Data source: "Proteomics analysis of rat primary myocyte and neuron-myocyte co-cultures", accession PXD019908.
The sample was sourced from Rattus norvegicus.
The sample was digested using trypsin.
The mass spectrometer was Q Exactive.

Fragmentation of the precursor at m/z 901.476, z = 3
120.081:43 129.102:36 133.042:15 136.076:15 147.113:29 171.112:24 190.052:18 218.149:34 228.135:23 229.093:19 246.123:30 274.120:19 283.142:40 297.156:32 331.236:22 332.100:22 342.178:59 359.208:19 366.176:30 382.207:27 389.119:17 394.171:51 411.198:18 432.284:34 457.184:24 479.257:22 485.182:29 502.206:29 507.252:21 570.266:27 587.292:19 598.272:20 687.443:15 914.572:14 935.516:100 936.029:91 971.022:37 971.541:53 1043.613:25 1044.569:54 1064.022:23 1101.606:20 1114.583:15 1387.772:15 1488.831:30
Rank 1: LGGNC[+57.0215]IFAPANVTSEKEVQAALTLAK
Certainty: 0.99
PTMs: carbamidomethylation on C5; Monoisotopic mass: 2701.4109 Da; Bonds covered: 16 of 25; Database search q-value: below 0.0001; From protein: 3-hydroxyacyl-CoA dehydrogenase type-2 (Hsd17b10, O70351); Location: 54-79; Species: Rattus norvegicus; Precursor neutral mass: 2701.406 Da
Marked peaks: 120.081: imm(F); 129.102: y1-H2O; 133.042: imm(C(cam)); 147.113: y1; 171.112: b2; 218.149: y2; 228.135: b3; 229.093: GGN internal; 274.120: C[+57.0215]I internal; 283.142: PAN internal; 331.236: y3; 332.100: GNC[+57.0215] internal; 342.178: b4; 382.207: PANV internal; 432.284: y4; 485.182: b5-NH3; 502.206: b5; 598.272: b6-NH3; 687.443: y7; 914.572: y9; 935.516: y18(2+); 971.022: y19(2+); 1043.613: y10; 1044.569: y20(2+); 1387.772: y13; 1488.831: y14